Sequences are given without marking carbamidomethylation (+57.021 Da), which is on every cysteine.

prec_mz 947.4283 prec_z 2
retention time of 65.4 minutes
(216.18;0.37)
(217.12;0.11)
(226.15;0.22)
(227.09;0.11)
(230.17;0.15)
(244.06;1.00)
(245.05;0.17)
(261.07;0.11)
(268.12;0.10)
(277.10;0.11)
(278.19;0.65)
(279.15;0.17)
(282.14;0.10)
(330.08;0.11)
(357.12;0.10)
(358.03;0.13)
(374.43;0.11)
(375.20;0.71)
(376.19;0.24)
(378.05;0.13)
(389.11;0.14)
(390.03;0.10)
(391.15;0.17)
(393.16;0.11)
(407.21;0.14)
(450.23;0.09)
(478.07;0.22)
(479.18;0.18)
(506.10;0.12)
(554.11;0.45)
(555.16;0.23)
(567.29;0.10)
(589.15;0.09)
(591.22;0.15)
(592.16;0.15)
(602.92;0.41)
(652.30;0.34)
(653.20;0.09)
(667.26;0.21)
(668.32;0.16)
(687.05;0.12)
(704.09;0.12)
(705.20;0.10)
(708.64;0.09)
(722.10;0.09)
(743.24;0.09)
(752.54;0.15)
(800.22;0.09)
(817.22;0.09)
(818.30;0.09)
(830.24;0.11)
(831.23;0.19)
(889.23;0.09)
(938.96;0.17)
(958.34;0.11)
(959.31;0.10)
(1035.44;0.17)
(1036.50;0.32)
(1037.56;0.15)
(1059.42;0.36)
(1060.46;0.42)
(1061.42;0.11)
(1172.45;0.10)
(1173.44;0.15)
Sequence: NEMMDTITQYIFEMK, probability 99%
Modifications: none | Molecular formula: C82H128N18O27S3 | Error: +3.3 ppm | Bond coverage: 11 of 14 | From protein: 3'-5' exoribonuclease YhaM (yhaM, O07521) | Species: Bacillus subtilis | Residues whose order the peaks leave open: N1-E2, D5-T6, M14-K15
Fragment annotation:
216.18,a2
226.15,b2-H2O
244.06,b2
261.07,y2-NH3
278.19,y2
357.12,b3-H2O
358.03,b3-NH3
375.20,b3
376.19,b3 13C
389.11,y3-H2O
407.21,y3
478.07,a4
506.10,b4
554.11,y4
667.26,y5
704.09,b6-H2O
722.10,b6
817.22,b7-H2O
830.24,y6
958.34,y7
1059.42,y8
1172.45,y9

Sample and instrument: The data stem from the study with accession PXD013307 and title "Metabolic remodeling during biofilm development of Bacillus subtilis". Sample species: Bacillus subtilis subsp. subtilis NCIB 3610 = ATCC 6051 = DSM 10. The sample: strain: NCIB 3610; material: pellicle biofilm cells; time: 32 h. Proteolytic enzyme: trypsin. MS/MS fragmentation: HCD. Expect fragment mass errors of up to 0.5 m/z.